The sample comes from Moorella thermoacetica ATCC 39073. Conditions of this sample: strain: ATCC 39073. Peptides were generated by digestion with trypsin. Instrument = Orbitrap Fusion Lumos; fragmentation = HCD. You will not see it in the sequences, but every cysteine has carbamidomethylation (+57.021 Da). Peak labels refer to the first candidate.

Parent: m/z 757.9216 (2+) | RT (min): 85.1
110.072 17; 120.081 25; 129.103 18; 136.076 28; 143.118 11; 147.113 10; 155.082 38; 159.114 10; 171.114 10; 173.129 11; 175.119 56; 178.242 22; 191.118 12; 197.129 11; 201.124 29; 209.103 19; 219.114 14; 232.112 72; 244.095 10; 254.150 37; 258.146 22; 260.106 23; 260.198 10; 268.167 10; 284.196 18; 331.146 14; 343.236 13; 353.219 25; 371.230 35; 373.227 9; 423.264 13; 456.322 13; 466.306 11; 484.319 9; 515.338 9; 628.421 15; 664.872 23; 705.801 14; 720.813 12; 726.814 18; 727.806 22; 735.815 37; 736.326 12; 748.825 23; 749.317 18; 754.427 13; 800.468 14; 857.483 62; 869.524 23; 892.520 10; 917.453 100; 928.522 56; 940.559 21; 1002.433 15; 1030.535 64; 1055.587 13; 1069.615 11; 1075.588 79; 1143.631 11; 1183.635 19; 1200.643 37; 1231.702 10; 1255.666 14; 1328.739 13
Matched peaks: 175.119 = y1 +R | 515.338 = y5 | 628.421 = y6 +I | 800.468 = y8 +GD | 857.483 = y9 +G | 928.522 = y10 +A | 1075.588 = y11 +F | 1231.702 = y13 +GV | 1328.739 = y14 +P | 664.872 = y14++ | 159.114 = a2 | 254.150 = int. VPG | 353.219 = int. VPGV | 120.081 = imm(F)
Proposed peptide: SVPGVFAGGDIVLGAR, 0.99
Mods: none; Formula: C68H111N19O20; Mass error: +2.2 ppm; Bonds covered: 9 of 15; Measured neutral mass: 1513.829 Da; Order not shown by the fragments: S1-V2, G4-V5, G9-D10, V12-A15